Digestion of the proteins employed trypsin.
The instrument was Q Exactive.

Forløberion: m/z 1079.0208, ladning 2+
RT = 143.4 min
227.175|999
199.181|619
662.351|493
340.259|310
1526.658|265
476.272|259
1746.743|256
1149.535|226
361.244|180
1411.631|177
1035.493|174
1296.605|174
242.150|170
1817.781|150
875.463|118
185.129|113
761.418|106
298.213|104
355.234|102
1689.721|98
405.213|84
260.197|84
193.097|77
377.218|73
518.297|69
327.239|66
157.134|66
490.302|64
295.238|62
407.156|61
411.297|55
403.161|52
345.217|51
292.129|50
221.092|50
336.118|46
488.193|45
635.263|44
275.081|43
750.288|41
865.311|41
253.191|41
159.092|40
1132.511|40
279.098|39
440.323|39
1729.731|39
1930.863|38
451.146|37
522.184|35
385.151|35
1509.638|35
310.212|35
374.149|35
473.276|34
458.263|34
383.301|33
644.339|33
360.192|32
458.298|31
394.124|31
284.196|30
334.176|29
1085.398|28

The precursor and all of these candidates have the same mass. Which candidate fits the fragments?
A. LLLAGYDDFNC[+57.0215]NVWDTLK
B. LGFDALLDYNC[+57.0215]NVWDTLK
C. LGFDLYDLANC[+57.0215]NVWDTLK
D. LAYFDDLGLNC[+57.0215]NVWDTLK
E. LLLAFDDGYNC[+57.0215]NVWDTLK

The answer is A. Match counts for b and y ions: 18 for A, 8 for B, 8 for C, 9 for D and 14 for E.

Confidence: firm
Annotated peaks:
157.134	int LA-CO
159.092	imm W
185.129	int LA
193.097	int GY-CO
199.181	a_2
221.092	int GY
227.175	b_2
242.150	int LAG
260.197	y_2
275.081	int NC[+57.0215]
279.098	int YD
292.129	int AGY
298.213	int LLA
336.118	int GYD
340.259	b_3
355.234	int LLAG
361.244	y_3
374.149	int C[+57.0215]NV
383.301	a_4
385.151	int WDT-H2O
394.124	int YDD
403.161	int WDT
405.213	int LAGY
407.156	int AGYD
411.297	b_4
451.146	int GYDD
458.263	y_4-H2O
476.272	y_4
488.193	int NC[+57.0215]NV
644.339	y_5-H2O
662.351	y_5
761.418	y_6
875.463	y_7
1035.493	y_8
1132.511	y_9-NH3
1149.535	y_9
1296.605	y_10
1411.631	y_11
1509.638	y_12-NH3
1526.658	y_12
1689.721	y_13
1729.731	y_14-NH3
1746.743	y_14
1817.781	y_15
1930.863	y_16